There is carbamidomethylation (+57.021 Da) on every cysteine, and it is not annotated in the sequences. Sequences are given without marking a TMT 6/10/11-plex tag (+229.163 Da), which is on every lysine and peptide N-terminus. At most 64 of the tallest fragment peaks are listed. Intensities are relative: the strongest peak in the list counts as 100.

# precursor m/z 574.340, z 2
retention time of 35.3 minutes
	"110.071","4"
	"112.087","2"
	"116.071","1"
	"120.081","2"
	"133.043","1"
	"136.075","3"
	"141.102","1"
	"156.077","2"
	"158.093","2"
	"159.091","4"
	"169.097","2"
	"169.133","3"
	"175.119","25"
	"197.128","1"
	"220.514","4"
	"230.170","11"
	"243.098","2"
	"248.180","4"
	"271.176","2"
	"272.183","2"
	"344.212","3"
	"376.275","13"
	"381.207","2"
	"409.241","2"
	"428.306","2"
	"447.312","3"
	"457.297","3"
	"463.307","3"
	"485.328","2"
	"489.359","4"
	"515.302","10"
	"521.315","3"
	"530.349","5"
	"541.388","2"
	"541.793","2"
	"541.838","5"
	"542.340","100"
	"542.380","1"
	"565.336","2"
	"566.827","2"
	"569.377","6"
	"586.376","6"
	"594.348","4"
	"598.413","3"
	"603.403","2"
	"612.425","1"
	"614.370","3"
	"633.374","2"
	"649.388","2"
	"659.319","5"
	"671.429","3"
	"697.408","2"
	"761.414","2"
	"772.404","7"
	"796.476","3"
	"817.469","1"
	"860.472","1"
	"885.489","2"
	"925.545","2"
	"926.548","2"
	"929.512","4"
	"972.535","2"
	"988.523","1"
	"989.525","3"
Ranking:
#1 GLDVM[Oxidation]VIR [99%]
Mods: oxidation on M5; Elemental formula: C47[13C]4H91N12[15N]O14S; Calculated monoisotopic mass: 1146.6634 Da; Matched intensity: 56%; Taxon: Oceanidesulfovibrio marinus
Marked peaks:
112.087 → imm R-NH3
158.093 → y1-NH3
175.119 → y1
230.170 → intact tag
271.176 → y2-NH3
515.302 → b3
542.340 → precursor-CH4SO++
565.336 → precursor-H2O++
569.377 → y5-CH4SO
586.376 → a4
614.370 → b4
633.374 → y5
697.408 → b5-CH4SO
796.476 → b6-CH4SO
860.472 → b6

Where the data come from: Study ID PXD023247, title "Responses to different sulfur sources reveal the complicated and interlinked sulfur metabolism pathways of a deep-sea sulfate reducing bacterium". The biological source of the sample is Oceanidesulfovibrio marinus. The sample: run type: fraction series; strain: CS1; material: cells. The enzyme used for digestion was trypsin. Measured on Q Exactive Plus (HCD).